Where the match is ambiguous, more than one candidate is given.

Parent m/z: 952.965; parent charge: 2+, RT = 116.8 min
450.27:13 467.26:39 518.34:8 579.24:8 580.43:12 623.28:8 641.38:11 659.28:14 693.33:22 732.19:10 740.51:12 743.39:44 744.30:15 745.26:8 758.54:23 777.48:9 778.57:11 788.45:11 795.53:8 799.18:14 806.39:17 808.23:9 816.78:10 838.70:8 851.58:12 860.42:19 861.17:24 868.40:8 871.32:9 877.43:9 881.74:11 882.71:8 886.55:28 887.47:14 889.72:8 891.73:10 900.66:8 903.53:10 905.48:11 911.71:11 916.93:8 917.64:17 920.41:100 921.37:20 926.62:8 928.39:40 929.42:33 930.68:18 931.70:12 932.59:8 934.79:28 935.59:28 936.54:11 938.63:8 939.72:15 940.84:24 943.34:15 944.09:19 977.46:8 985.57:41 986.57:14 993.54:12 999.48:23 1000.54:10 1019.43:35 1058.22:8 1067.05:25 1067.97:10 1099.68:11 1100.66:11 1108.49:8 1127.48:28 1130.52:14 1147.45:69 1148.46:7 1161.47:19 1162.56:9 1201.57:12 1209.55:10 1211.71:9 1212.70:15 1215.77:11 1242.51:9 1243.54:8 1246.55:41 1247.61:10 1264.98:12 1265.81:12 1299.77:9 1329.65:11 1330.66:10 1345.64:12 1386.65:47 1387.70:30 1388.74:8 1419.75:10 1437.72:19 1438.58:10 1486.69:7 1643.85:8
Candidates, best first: not identified
Neutral mass: 1903.915 Da

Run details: Sample species: Magallana gigas. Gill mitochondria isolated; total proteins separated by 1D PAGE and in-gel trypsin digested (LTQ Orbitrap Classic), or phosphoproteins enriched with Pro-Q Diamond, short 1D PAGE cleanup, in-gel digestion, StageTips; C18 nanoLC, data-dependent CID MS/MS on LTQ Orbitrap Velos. Conditions of this sample: material: gill mitochondria; extract: phosphoprotein-enriched mitochondrial proteins. Proteins were cut into peptides with trypsin. Tandem mass spectra were obtained by CID. Fragments were measured at unit resolution, so match them within 0.5 m/z.